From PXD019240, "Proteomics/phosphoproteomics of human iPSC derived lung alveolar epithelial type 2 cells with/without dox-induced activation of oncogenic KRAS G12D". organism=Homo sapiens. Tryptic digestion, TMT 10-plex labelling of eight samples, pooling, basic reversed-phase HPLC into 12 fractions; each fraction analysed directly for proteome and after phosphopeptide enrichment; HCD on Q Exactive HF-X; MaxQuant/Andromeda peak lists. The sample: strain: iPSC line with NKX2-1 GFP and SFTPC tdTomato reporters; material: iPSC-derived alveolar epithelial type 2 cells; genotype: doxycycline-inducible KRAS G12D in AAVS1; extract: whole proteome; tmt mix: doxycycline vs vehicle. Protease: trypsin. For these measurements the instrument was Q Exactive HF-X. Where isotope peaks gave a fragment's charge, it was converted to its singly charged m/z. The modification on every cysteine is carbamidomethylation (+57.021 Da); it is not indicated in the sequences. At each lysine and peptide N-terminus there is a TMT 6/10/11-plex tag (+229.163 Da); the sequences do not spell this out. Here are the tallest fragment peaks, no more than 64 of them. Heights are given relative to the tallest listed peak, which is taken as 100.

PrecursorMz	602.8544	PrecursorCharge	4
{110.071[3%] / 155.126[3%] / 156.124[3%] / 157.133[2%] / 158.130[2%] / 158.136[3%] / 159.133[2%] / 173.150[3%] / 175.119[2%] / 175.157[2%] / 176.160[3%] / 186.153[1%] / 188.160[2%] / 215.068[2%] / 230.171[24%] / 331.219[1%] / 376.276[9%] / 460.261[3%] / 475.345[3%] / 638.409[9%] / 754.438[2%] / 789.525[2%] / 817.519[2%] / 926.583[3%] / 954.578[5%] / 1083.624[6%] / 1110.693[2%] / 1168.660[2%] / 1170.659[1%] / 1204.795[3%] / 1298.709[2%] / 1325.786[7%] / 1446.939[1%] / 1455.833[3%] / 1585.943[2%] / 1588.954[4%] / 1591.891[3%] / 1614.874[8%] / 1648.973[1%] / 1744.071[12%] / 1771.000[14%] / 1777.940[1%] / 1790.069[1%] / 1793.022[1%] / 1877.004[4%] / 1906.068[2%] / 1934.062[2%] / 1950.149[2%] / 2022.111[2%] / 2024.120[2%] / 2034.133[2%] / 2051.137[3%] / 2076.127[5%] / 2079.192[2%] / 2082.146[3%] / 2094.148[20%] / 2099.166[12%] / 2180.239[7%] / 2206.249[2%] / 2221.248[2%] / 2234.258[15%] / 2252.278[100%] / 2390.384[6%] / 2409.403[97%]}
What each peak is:
immonium H: 110.071
cleaved tag: 230.171
b1+: 331.219
y1+: 376.276
b2+: 460.261
y2+: 475.345
y3+: 638.409
a3+: 789.525
b3+: 817.519
a4+: 926.583
b4+: 954.578
b5+: 1083.624
y5+: 1110.693
b6+: 1170.659
b7+: 1298.709
y7+: 1325.786
y9+: 1591.891
b9+: 1771.000
a10+: 1906.068
b10+: 1934.062
ID: TEKHESQKDYVK
Match probability: 99%
Other contenders: -
PTMs: only the fixed ones
Calculated mass: 2407.3882 Da
Precursor mass error: +0.1 ppm
Bond coverage: 10 of 11
Protein: Src substrate cortactin (CTTN, Q14247)
Order taken from the database: K8-D9